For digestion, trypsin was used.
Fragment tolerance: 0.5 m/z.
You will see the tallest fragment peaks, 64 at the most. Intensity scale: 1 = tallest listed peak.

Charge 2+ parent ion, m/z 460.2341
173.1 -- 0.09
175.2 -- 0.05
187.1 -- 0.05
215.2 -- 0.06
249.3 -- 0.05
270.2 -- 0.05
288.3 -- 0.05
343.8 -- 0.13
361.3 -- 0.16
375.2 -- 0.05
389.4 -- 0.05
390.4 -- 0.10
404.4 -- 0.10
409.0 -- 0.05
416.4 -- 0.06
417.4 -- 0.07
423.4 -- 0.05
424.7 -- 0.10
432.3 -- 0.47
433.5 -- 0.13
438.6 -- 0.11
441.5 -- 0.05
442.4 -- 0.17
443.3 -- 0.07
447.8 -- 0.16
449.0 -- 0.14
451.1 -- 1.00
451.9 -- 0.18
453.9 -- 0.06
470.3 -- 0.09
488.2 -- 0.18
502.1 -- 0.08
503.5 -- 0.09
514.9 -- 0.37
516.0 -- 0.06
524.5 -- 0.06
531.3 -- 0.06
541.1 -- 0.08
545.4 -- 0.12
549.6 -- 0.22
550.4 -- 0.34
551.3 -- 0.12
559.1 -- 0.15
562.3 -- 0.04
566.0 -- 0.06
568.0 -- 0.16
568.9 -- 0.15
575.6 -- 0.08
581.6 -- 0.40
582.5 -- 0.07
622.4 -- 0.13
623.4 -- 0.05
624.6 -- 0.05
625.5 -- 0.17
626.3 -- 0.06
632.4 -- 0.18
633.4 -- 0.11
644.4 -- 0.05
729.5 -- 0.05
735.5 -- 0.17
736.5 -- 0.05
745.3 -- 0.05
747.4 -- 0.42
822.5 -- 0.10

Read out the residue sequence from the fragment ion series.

The neutral mass is 918.454 Da for the 2+ precursor at m/z 460.2341.

y series, reading in from the C-terminus, initial value water plus a proton (19.018):
y1 175.2: +156.2 = R
y2 361.3: +186.1 = W
y3 432.3: +71.0 = A
y4 545.4: +113.1 = L/I
y5 632.4: +87.0 = S
y6 747.4: +115.0 = D
Mass difference, last y ion to MH+: 172.1 = a gap that may be A + T, or D + G (this step gives no order)

b ladder as read from the N-terminus, with a proton (1.007) as the base:
b2 173.1: +172.1 = a gap that may be A + T, or D + G (this step gives no order)
b3 288.3: +115.2 = D
b4 375.2: +86.9 = S
b5 488.2: +113.0 = L/I
b7 745.3: +257.1 = a gap that may be A + W, or C(+57.02) + P, or E + K/Q, or R + T (this step gives no order)
Step from the final b ion to the whole peptide (MH+ - H2O): 156.2 = R

That gives (172.1 Da)DSLAWR; these steps do not settle the rest. Read L as L or I.

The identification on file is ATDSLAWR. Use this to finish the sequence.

172.1: AT, 172.085 by calculation
Peptide mass: 918.456 Da (calculated).

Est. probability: 0.99
Marked peaks: b2 at 173.1, y1 at 175.2, b3-H2O at 270.2, b3 at 288.3, y2 at 361.3, b4 at 375.2, y7^2 at 424.7, y3 at 432.3, y3 iso1 at 433.5, precursor-H2O^2 at 451.1, b5-H2O at 470.3, b5 at 488.2, a6 at 531.3, y4 at 545.4, y5 at 632.4, y6-H2O at 729.5, b7 at 745.3, y6 at 747.4